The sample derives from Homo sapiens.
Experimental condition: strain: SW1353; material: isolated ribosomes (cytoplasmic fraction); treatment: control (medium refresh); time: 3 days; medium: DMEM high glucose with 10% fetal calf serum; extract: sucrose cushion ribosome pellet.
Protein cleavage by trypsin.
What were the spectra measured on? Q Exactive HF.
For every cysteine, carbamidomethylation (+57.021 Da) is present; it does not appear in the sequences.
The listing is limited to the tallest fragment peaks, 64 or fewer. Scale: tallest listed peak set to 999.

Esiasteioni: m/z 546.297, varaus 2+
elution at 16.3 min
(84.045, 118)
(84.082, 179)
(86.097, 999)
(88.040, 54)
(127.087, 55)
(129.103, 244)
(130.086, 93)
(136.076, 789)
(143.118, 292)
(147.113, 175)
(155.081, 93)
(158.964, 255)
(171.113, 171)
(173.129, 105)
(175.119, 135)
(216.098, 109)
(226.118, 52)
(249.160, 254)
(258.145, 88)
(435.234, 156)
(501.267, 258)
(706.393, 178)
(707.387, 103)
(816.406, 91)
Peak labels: 175.119: y_1; 435.234: y_3; 706.393: y_6; 171.113: b_2; 258.145: b_3; 143.118: a_2; 216.098: SQ internal; 84.045: imm. Q-NH3; 86.097: imm. L/I; 136.076: imm. Y
ID: GLSQSALPYR (75%)
Precursor neutral mass: 1090.579 Da